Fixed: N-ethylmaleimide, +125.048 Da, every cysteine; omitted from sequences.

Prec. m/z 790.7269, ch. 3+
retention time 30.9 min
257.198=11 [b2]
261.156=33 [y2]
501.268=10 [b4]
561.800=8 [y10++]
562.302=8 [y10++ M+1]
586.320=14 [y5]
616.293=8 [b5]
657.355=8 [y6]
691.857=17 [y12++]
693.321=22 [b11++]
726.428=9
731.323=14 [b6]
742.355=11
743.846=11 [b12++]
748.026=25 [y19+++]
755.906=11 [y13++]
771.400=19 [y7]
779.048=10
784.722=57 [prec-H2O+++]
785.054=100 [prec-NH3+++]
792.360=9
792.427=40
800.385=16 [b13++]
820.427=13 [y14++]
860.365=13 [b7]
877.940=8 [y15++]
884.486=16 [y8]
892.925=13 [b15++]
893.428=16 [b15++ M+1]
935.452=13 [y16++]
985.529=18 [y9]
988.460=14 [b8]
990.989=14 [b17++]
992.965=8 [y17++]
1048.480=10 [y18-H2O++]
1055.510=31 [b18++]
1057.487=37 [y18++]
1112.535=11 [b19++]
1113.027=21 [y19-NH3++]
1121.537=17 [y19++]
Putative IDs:
1. KKEDDDEKPYHTINAPVENK - 0.99
Modifications: none
Formula: C102H160N28O37
Theoretical neutral mass: 2369.1499 Da
Precursor mass error: +3.8 ppm
Bonds covered: 17 of 19
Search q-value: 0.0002
Order taken from the database: P9-Y10, P16-V17

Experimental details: Source organism: Drosophila melanogaster. The sample: strain: S2R+; material: cells; silac mix: Hakai knockdown (heavy) vs lacZ control knockdown (light), forward. Digestion enzyme: trypsin. Data were collected with HCD fragmentation on Q Exactive Plus.